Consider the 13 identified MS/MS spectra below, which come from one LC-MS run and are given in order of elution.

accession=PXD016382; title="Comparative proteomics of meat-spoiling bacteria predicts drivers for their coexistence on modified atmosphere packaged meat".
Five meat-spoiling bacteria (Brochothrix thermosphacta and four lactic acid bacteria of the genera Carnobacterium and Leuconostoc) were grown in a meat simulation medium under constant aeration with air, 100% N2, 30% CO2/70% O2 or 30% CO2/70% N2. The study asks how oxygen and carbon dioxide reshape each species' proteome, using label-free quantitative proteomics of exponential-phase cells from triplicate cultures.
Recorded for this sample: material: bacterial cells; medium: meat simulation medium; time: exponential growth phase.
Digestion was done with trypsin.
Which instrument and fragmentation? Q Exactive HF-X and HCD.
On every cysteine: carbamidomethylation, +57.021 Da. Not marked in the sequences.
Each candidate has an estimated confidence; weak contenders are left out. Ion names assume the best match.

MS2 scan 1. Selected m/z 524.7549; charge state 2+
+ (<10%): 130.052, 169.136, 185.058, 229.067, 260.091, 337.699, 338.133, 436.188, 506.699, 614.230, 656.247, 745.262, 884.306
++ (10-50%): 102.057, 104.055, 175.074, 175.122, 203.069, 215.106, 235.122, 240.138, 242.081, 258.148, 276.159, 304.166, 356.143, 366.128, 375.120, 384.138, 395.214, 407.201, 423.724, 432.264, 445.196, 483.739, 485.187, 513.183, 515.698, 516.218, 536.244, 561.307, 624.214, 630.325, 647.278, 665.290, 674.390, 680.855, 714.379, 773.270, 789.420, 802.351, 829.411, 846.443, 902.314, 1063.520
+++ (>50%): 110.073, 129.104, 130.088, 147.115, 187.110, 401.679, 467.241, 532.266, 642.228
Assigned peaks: 175.12 is y1 | 304.17 is y2 | 432.26 is y3 | 561.31 is y4 | 674.39 is y5 | 337.70 is y5++ | 789.42 is y6 | 395.21 is y6++ | 846.44 is y7 | 423.72 is y7++ | 467.24 is y8++ | 203.07 is b2 | 260.09 is b3 | 375.12 is b4 | 829.41 is y7-NH3 | 185.06 is b2-H2O | 242.08 is b3-H2O | 175.07 is a2 | 102.06 is immonium E
Proposed sequence: DSGDIEKER
Confidence: very strong
Backbone bonds with an ion: 8 of 8
Neutral mass: 1047.495 Da

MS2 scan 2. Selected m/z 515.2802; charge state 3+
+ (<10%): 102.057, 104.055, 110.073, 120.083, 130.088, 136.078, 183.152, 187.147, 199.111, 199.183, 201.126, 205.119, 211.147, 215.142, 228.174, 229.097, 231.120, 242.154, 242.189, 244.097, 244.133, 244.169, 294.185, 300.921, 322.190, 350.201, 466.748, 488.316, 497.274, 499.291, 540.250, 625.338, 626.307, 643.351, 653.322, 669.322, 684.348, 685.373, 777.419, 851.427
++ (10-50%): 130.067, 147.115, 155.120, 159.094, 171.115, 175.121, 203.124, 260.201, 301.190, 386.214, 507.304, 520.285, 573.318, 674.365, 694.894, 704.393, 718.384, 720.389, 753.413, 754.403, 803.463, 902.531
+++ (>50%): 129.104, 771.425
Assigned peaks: 175.12 is y1 | 573.32 is y5 | 674.37 is y6 | 771.43 is y7 | 386.21 is y7++ | 242.19 is b2 | 753.41 is y7-H2O | 754.40 is b6-H2O | 159.09 is immonium W
Proposed sequence: LKQDWTPTGNLNR with an M+1 precursor
Confidence: strong
Backbone bonds with an ion: 5 of 12
Neutral mass: 1542.819 Da (M+1 peak)

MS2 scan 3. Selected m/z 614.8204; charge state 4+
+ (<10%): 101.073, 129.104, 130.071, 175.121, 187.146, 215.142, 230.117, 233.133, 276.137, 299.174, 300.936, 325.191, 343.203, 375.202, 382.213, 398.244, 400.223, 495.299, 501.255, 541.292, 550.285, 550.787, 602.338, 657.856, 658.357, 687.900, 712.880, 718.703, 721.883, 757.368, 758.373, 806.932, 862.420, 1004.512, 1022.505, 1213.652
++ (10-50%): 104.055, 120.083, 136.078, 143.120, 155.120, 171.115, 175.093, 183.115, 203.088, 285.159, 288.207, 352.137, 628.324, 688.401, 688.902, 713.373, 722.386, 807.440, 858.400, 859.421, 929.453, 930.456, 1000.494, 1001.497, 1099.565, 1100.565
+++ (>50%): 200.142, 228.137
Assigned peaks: 175.12 is y1 | 375.20 is y3 | 1022.51 is y8 | 862.42 is y15++ | 718.70 is y19+++ | 203.09 is b2 | 175.09 is a2 | 101.07 is immonium Q | 104.06 is immonium M | 120.08 is immonium F | 136.08 is immonium Y
Proposed sequence: MAVFGIIHEAGHGIYEQNIAER with an M+1 precursor
Confidence: strong
Backbone bonds with an ion: 6 of 21
Neutral mass: 2455.252 Da (M+1 peak)

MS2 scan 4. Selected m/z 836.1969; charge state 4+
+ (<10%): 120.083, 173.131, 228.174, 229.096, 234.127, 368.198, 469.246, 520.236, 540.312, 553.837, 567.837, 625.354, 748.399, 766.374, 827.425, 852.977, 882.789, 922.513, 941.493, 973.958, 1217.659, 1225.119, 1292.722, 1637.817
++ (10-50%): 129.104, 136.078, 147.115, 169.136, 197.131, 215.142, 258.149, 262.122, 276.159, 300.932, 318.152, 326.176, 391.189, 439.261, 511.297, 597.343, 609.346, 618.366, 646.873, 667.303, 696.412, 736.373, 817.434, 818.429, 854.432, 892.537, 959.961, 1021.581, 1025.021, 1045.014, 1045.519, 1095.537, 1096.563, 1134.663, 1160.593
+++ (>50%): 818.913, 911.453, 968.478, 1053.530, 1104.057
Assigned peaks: 147.12 is y1 | 276.16 is y2 | 391.19 is y3 | 520.24 is y4 | 667.30 is y5 | 766.37 is y6 | 818.91 is y14++ | 854.43 is y15++ | 911.45 is y16++ | 968.48 is y17++ | 1025.02 is y18++ | 1053.53 is y19++ | 1104.06 is y20++ | 736.37 is y20+++ | 1160.59 is y21++ | 1225.12 is y22++ | 228.17 is b2 | 696.41 is b8 | 892.54 is b10 | 1021.58 is b11 | 511.30 is b11++ | 1134.66 is b12 | 567.84 is b12++ | 618.37 is b13++ | 646.87 is b14++ | 852.98 is b18++ | 129.10 is y1-H2O | 258.15 is y2-H2O | 959.96 is y17-NH3++ | 1045.01 is y19-NH3++ | 1095.54 is y20-NH3++ | 169.14 is PV-CO internal | 197.13 is PV internal | 215.14 is IT internal | 229.10 is NN internal | 326.18 is PVE internal | 368.20 is APQA internal | 439.26 is PVEI internal | 540.31 is PVEIT internal | 120.08 is immonium F | 1045.52 is y19-NH3++ isotope
Proposed sequence: VKTAGPAAPVEITGLNNAPQAGDRFVVFEDEK with an M+1 precursor
Confidence: very strong
Backbone bonds with an ion: 17 of 31
Neutral mass: 3340.758 Da (M+1 peak)

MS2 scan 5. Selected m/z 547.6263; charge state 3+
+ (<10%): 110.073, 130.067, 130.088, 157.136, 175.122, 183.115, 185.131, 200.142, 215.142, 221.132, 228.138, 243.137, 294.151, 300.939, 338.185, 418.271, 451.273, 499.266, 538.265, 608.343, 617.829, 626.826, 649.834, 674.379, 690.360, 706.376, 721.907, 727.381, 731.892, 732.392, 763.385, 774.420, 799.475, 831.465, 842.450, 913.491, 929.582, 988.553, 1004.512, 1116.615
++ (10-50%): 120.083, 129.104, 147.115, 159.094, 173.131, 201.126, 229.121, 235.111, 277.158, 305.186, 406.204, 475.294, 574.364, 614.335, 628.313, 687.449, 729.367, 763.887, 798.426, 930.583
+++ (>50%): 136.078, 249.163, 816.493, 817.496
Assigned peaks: 175.12 is y1 | 338.19 is y2 | 451.27 is y3 | 614.34 is y4 | 729.37 is y5 | 842.45 is y6 | 913.49 is y7 | 136.08 is b3++ | 499.27 is b5 | 628.31 is b6 | 727.38 is b7 | 798.43 is b8
Proposed sequence: GRGIDEVALDYIYR with an M+1 precursor
Confidence: very strong
Backbone bonds with an ion: 10 of 13
Neutral mass: 1639.857 Da (M+1 peak)

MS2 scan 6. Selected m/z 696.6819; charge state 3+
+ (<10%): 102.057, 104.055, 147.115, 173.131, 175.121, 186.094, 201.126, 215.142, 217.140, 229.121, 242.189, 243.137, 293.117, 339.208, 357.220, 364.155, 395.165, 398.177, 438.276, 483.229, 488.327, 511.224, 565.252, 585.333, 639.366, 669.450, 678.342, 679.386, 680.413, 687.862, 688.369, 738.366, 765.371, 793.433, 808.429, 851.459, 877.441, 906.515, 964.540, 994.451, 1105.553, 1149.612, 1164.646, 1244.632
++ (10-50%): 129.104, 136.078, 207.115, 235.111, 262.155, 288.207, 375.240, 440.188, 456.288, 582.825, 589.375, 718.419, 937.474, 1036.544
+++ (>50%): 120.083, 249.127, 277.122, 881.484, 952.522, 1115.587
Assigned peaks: 147.12 is y1 | 565.25 is y5 | 678.34 is y6 | 765.37 is y7 | 994.45 is y9 | 738.37 is b6 | 851.46 is b7 | 964.54 is b8 | 129.10 is y1-H2O | 217.14 is a2 | 102.06 is immonium E | 104.06 is immonium M
Proposed sequence: MLQIHDILENDSLSTDDK with an M+1 precursor
Confidence: strong
Backbone bonds with an ion: 8 of 17
Neutral mass: 2087.024 Da (M+1 peak)

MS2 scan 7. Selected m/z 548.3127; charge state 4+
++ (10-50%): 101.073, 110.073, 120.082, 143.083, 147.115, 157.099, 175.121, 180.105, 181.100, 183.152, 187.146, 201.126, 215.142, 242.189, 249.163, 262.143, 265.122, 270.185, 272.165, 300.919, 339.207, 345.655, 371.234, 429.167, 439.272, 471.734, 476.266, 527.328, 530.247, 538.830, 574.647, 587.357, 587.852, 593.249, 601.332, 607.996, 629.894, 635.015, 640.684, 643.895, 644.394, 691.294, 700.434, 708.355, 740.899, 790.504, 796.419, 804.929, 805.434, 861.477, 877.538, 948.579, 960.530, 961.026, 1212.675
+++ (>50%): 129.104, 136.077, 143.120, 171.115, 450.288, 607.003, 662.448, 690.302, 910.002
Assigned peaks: 175.12 is y1 | 450.29 is y3 | 662.45 is y5 | 790.50 is y6 | 877.54 is y7 | 439.27 is y7++ | 948.58 is y8 | 740.90 is y12++ | 804.93 is y13++ | 861.48 is y14++ | 574.65 is y14+++ | 910.00 is y15++ | 607.00 is y15+++ | 960.53 is y16++ | 640.68 is y16+++ | 157.10 is b2 | 270.19 is b3 | 371.23 is b4 | 796.42 is y13-NH3++ | 129.10 is a2 | 242.19 is a3 | 143.12 is GI-CO internal | 171.12 is GI internal | 187.15 is IT-CO internal | 215.14 is IT internal | 265.12 is TY internal | 272.17 is GIT internal | 339.21 is PLQ internal | 476.27 is PLQH internal | 708.36 is PLQHMT internal | 101.07 is immonium Q | 110.07 is immonium H | 120.08 is immonium F | 136.08 is immonium Y | 805.43 is y13++ isotope | 961.03 is y16++ isotope
Proposed sequence: VGITPLQHMTYASQLVFKR with an M+1 precursor
Confidence: very strong
Backbone bonds with an ion: 12 of 18
Neutral mass: 2189.222 Da (M+1 peak)

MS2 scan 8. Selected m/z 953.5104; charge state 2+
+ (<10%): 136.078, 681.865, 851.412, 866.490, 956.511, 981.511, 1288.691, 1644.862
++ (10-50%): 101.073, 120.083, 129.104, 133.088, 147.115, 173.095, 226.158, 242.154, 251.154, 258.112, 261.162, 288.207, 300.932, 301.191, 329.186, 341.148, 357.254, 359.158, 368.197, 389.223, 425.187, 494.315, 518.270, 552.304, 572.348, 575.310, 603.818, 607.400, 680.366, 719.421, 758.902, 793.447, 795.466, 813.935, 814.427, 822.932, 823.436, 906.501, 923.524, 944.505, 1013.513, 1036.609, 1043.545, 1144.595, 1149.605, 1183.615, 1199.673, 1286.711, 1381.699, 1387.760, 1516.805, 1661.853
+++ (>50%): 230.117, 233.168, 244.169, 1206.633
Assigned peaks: 147.12 is y1 | 244.17 is y2 | 357.25 is y3 | 494.32 is y4 | 607.40 is y5 | 795.47 is y7 | 923.52 is y8 | 1036.61 is y9 | 1199.67 is y10 | 1286.71 is y11 | 1387.76 is y12 | 1516.81 is y13 | 758.90 is y13++ | 1644.86 is y14 | 822.93 is y14++ | 261.16 is b2 | 389.22 is b3 | 518.27 is b4 | 1661.85 is b14 | 129.10 is y1-H2O | 226.16 is y2-H2O | 906.50 is y8-NH3 | 813.94 is y14-H2O++ | 814.43 is y14-NH3++ | 851.41 is b7-H2O | 233.17 is a2 | 944.51 is parent-NH3++ | 230.12 is QE-CO internal | 242.15 is IQ internal | 251.15 is LH internal | 258.11 is QE internal | 341.15 is QET-H2O internal | 359.16 is QET internal | 101.07 is immonium Q | 120.08 is immonium F | 136.08 is immonium Y | 823.44 is y14++ isotope
Proposed sequence: FIQETSYLQGMLHLPK with an M+1 precursor
Confidence: very strong
Backbone bonds with an ion: 13 of 15
Neutral mass: 1905.006 Da (M+1 peak)

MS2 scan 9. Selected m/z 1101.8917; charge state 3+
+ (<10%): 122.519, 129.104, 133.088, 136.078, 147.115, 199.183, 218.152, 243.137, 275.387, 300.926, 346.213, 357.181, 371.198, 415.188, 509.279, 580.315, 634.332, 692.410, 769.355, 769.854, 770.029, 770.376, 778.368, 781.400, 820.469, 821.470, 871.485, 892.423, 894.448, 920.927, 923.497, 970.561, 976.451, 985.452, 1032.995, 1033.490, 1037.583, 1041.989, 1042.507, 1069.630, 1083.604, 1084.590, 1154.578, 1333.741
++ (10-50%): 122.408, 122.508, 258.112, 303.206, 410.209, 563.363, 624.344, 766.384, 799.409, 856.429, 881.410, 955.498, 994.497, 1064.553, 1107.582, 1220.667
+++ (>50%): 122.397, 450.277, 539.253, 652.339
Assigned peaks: 147.12 is y1 | 218.15 is y2 | 346.21 is y3 | 509.28 is y4 | 580.32 is y5 | 766.38 is y7 | 881.41 is y8 | 994.50 is y9 | 1107.58 is y10 | 1220.67 is y11 | 1333.74 is y12 | 243.14 is b2 | 894.45 is b8 | 1064.55 is b10 | 778.37 is b15++ | 892.42 is b17++ | 920.93 is b18++ | 985.45 is b19++ | 1041.99 is b20++ | 129.10 is y1-H2O | 769.36 is b15-H2O++ | 769.85 is b15-NH3++ | 976.45 is b19-H2O++ | 1033.00 is b20-H2O++ | 1033.49 is b20-NH3++ | 258.11 is GEA internal | 357.18 is ALDG internal | 415.19 is DALD internal | 136.08 is immonium Y
Proposed sequence: ELLEHGNTGIGTM[Oxidation]DALDGELIIIDGEAYQAK with an M+1 precursor
Confidence: very strong
Backbone bonds with an ion: 17 of 30
Neutral mass: 3302.653 Da (M+1 peak)

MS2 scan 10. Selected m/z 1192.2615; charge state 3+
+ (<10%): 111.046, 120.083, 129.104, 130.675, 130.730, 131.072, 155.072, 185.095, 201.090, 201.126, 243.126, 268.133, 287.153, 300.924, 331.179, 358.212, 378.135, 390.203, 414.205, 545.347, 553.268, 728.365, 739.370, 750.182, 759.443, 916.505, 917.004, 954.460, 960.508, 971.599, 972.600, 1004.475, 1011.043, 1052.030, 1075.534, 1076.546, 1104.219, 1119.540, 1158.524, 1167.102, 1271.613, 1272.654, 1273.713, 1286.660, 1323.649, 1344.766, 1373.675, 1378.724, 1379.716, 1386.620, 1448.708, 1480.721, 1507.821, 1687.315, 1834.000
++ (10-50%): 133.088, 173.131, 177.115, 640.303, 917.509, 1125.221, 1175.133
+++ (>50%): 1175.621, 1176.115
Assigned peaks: 390.20 is y3 | 553.27 is y4 | 640.30 is y5 | 739.37 is y6 | 954.46 is y8 | 1158.52 is y10 | 1271.61 is y11 | 1323.65 is y23++ | 1480.72 is y26++ | 1687.32 is y30++ | 1125.22 is y30+++ | 201.13 is b2 | 129.10 is y1-H2O | 268.13 is y4-H2O++ | 173.13 is a2 | 120.08 is immonium F
Proposed sequence: TVPSTQSQVEFAQTLKEELADLGM[Oxidation]SQVSYNEK with an M+1 precursor
Confidence: strong
Backbone bonds with an ion: 10 of 31
Neutral mass: 3573.763 Da (M+1 peak)

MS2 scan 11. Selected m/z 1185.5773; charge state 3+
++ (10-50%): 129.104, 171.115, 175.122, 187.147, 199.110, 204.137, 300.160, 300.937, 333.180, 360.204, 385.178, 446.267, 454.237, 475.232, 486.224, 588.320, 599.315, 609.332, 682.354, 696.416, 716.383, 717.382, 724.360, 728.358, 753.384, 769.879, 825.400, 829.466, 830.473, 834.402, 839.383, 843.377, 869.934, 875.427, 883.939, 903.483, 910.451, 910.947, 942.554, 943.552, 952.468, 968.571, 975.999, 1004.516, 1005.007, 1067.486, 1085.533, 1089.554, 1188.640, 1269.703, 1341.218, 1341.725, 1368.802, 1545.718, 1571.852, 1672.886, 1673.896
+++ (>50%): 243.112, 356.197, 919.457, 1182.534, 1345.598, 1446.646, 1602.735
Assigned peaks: 204.14 is y2 | 333.18 is y3 | 446.27 is y4 | 609.33 is y5 | 724.36 is y6 | 839.38 is y7 | 952.47 is y8 | 1182.53 is y10 | 1345.60 is y11 | 1446.65 is y12 | 1545.72 is y13 | 1602.74 is y14 | 199.11 is b2 | 300.16 is b3 | 486.22 is b5 | 599.32 is b6 | 728.36 is b7 | 843.38 is b8 | 1085.53 is b10 | 769.88 is b15++ | 834.40 is b16++ | 883.94 is b17++ | 919.46 is b18++ | 976.00 is b19++ | 1004.52 is b20++ | 129.10 is y1-H2O | 825.40 is b16-H2O++ | 875.43 is b17-NH3++ | 910.45 is b18-H2O++ | 910.95 is b18-NH3++ | 171.12 is a2 | 385.18 is PTAD internal | 454.24 is PGLAD internal
Proposed sequence: TPTADLEDNKPGLADEVALGVTYDDLDDYLEGK with an M+2 precursor
Confidence: very strong
Backbone bonds with an ion: 23 of 32
Neutral mass: 3553.710 Da (M+2 peak)

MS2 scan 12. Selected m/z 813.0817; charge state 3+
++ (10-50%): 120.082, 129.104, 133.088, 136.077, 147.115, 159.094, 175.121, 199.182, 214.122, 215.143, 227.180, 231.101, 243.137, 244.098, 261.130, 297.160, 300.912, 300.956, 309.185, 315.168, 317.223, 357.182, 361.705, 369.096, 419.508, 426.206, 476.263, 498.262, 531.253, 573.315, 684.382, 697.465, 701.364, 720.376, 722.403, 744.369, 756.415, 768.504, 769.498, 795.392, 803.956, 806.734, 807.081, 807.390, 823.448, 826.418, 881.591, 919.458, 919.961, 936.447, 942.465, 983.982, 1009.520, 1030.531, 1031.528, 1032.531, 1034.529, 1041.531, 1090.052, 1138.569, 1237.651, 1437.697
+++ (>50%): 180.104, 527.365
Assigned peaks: 147.12 is y1 | 476.26 is y4 | 573.32 is y5 | 720.38 is y6 | 1034.53 is y9 | 826.42 is y14++ | 919.46 is y15++ | 983.98 is y16++ | 244.10 is b2 | 357.18 is b3 | 129.10 is y1-H2O | 744.37 is y13-NH3++ | 1031.53 is y17-H2O++ | 806.73 is parent-H2O+++ | 807.08 is parent-NH3+++ | 297.16 is GEK-H2O internal | 315.17 is GEK internal | 120.08 is immonium F | 159.09 is immonium W | 919.96 is y15++ isotope
Proposed sequence: QDLLEWFNENIGEKFPPMTK with an M+1 precursor
Confidence: strong
Backbone bonds with an ion: 10 of 19
Neutral mass: 2436.223 Da (M+1 peak)

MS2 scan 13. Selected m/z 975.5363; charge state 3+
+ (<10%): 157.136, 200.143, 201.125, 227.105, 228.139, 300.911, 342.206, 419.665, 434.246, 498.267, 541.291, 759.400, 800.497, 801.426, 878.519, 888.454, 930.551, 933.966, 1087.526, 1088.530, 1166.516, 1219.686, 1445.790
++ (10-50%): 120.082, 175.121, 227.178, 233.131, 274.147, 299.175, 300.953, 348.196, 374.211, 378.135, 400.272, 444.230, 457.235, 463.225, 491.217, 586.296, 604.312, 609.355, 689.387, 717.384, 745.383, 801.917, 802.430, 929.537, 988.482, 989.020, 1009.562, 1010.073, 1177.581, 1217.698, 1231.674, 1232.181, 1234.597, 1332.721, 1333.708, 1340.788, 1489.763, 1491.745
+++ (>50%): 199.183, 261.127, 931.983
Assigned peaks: 175.12 is y1 | 400.27 is y3 | 878.52 is y7 | 1217.70 is y10 | 609.36 is y10++ | 1332.72 is y11 | 1445.79 is y12 | 1009.56 is y17++ | 1231.67 is y21++ | 759.40 is b8 | 444.23 is b5-H2O | 541.29 is b6-H2O | 888.45 is b9-H2O | 120.08 is immonium F | 1010.07 is y17++ isotope | 1232.18 is y21++ isotope
Proposed sequence: LGFGSPVTFPQFSILDPELTYTLPKR with an M+1 precursor
Confidence: strong
Backbone bonds with an ion: 9 of 25
Neutral mass: 2923.587 Da (M+1 peak)